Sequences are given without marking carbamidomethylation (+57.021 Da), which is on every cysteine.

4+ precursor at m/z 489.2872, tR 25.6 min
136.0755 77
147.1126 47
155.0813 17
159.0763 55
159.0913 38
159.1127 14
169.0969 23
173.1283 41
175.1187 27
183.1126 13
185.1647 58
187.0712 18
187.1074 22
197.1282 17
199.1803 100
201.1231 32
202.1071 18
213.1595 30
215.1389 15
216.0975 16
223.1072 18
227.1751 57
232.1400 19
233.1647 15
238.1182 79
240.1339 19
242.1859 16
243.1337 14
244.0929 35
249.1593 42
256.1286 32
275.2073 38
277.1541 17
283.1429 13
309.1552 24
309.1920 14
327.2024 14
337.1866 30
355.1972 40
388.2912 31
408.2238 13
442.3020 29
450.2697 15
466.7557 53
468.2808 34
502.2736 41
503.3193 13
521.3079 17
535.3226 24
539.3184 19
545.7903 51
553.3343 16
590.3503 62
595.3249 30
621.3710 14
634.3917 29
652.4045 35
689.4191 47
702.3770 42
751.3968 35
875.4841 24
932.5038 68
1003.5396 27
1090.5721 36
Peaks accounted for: y1 147.1126; PG internal 155.0813; GT internal 159.0763; VS-CO internal 159.1127; AP internal 169.0969; TV-CO internal 173.1283; TV-H2O internal 183.1126; VI-CO internal 185.1647; GE internal 187.0712; VS internal 187.1074; a2 199.1803; TV internal 201.1231; VI internal 213.1595; SAG internal 216.0975; b2 227.1751; PGT-H2O internal 238.1182; IK internal 242.1859; GGE internal 244.0929; PGT internal 256.1286; y2 275.2073; PGTV internal 355.1972; y3 388.2912; y9++ 466.7557; PGTVI internal 468.2808; y10++ 502.2736; y4 503.3193; b6-H2O 535.3226; y11++ 545.7903; b6 553.3343; y5 590.3503; y12++ 595.3249; b7-H2O 634.3917; b7 652.4045; y6 689.4191; y8 875.4841; y9 932.5038; y10 1003.5396; y11 1090.5721
Best match: IIAPGTVIVSAGGEVSDIKK
Reliability: secure, 99%
Precursor mass error: +2.6 ppm; Cleavages seen: 14 of 19; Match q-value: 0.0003; Stretches of unproven order: A3-T6, G13-E14

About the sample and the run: The digest was prepared with trypsin. Instrument = Q Exactive; fragmentation = HCD.